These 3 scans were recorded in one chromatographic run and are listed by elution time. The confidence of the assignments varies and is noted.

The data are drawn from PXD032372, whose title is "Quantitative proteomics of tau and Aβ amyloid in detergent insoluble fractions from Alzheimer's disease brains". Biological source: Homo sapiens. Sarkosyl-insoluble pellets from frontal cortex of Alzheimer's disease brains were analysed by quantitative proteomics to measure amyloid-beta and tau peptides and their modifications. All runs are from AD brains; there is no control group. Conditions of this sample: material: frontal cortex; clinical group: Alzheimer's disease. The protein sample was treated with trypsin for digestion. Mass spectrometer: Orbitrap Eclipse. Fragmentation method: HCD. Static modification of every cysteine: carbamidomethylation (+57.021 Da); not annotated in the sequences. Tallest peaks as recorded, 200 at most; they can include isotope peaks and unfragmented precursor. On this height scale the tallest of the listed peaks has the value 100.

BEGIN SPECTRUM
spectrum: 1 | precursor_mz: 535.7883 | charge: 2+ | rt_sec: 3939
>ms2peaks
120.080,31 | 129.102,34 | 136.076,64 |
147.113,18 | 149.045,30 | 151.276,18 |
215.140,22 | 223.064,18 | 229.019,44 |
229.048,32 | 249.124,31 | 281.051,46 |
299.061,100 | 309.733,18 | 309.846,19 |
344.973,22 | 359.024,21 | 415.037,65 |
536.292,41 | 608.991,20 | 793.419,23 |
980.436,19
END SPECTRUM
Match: no confident match
Measured neutral mass: 1069.562 Da

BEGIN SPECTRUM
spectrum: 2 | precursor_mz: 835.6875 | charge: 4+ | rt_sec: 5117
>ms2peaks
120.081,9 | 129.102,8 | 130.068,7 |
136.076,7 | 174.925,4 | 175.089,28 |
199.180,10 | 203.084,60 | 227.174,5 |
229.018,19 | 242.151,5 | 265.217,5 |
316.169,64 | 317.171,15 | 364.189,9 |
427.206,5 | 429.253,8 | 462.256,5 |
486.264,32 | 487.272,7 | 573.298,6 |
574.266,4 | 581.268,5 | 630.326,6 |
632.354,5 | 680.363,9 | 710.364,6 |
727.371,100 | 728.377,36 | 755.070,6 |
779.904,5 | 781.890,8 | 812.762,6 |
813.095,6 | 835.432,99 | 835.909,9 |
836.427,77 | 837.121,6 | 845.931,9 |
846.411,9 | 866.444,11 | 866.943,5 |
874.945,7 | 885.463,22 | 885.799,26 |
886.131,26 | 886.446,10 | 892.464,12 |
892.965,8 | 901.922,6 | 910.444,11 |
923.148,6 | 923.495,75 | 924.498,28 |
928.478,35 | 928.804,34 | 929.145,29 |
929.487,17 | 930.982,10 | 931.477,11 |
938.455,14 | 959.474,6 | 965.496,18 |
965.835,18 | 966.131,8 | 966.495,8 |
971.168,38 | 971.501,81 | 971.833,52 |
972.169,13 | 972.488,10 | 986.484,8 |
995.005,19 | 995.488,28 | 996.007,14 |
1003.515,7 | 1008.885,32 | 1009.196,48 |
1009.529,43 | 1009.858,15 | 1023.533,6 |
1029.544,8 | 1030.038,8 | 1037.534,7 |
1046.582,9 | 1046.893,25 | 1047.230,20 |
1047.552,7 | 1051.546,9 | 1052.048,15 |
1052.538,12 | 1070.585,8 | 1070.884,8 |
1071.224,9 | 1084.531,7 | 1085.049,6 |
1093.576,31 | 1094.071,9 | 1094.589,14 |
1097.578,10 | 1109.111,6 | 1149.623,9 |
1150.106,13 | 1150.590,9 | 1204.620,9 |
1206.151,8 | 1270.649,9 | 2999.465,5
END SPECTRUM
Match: MALLQEFASRPLGAAPQAEHQGLPVPGSPGGQK
Probability: 90%
Lower-ranked matches: nothing close
Molecular formula: C147H235N43O44S | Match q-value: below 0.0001 | Measured neutral mass: 3338.721 Da
What each peak is: imm F = 120.081, y1-H2O+ = 129.102, a2+ = 175.089, int LL-CO = 199.180, b2+ = 203.084, int LL = 227.174, int LQ = 242.151, b3+ = 316.169, b3+ 13C = 317.171, y8++ = 364.189, b4+ = 429.253, y10++ = 462.256, y5+ = 486.264, y5+ 13C = 487.272, y6+ = 573.298, y7+ = 630.326, y8+ = 727.371, y8+ 13C = 728.377, y16++ = 779.904, y25+++ = 812.762, y25+++ 13C = 813.095, y27+++ = 885.463, y27+++ 13C = 885.799, y27+++ 13C2 = 886.131, b8-H2O+ = 886.446, y18++ = 892.464, y18++ 13C = 892.965, b27+++ = 923.148, y10+ = 923.495, y10+ 13C = 924.498, y28+++ = 928.478, y28+++ 13C = 928.804, y28+++ 13C2 = 929.145, y28+++ 13C3 = 929.487, y29+++ = 971.168, y29+++ 13C = 971.501, y29+++ 13C2 = 971.833, y29+++ 13C3 = 972.169, b30+++ = 1003.515, y13-NH3+ = 1204.620

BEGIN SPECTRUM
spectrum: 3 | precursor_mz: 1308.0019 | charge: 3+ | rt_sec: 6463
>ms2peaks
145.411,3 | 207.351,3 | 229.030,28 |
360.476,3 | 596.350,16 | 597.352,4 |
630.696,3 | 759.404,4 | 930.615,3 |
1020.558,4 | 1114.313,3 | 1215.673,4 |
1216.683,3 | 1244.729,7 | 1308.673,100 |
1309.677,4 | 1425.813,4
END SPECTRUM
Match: TVPVSSNDTPPSALQEAAPLTSSMDPLPVFLYPPVQR
Probability: 60%
Lower-ranked matches: nothing close
Measured neutral mass: 3920.984 Da
What each peak is: y5+ = 596.350, y5+ 13C = 597.352, y6+ = 759.404, y10+ = 1215.673, y10+ 13C = 1216.683, y12+ = 1425.813